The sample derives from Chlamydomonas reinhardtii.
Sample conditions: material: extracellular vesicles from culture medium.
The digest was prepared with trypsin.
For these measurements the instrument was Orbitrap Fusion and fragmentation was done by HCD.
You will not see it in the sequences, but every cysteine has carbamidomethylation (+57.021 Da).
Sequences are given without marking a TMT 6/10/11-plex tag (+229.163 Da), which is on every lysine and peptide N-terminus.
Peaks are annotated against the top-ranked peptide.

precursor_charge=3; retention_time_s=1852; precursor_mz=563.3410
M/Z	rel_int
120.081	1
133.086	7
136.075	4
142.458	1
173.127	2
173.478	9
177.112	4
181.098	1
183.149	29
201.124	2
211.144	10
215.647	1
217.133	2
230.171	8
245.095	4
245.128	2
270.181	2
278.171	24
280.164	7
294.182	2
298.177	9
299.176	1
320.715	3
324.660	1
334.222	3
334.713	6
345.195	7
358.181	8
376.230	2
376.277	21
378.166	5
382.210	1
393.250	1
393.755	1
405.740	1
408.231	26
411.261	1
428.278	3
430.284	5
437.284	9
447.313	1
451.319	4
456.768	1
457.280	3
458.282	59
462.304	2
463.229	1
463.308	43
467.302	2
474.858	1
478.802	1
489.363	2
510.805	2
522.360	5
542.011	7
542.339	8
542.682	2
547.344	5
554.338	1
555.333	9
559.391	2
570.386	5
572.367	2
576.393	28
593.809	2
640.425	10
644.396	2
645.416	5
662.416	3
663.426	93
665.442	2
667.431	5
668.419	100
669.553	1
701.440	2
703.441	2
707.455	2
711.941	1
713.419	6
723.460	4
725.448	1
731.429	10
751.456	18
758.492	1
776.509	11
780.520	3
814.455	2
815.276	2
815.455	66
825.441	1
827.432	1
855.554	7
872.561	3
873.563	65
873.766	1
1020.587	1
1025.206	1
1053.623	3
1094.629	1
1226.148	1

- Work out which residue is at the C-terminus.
  Residue: lysine (K).

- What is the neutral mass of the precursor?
  It is 1687.001 Da, since (m/z − 1.00728) × 3 gives that value.

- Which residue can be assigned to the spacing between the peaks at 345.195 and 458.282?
  The gap amounts to 113.087; the matching residue is leucine or isoleucine (L/I) at residue mass 113.084.

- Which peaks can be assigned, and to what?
  internal LS-CO (173.127), internal IP-CO (183.149), internal LS (201.124), internal IP (211.144), cleaved tag (230.171), internal M[Oxidation]P (245.095), internal PLS-H2O (280.164), internal PLS (298.177), b1 (345.195), internal PIM[Oxidation] (358.181), y1 (376.277), internal PLSL (411.261), y6-H2O++ (428.278), a2 (430.284), y6++ (437.284), b2 (458.282), y2 (463.308), y7-CH4SO++ (478.802), y7++ (510.805), precursor-CH4SO+++ (542.011), b3 (555.333), y3 (576.393), a4 (640.425), y4-H2O (645.416), y4 (663.426), b4 (668.419), b5-CH4SO (751.456), y5-H2O (758.492), y5 (776.509), b5 (815.455), y6-H2O (855.554), y6 (873.563)

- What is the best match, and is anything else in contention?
  1. DIPIM[Oxidation]PLSLSK, probability 0.99

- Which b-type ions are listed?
  b1, b2, b3, b4 and b5.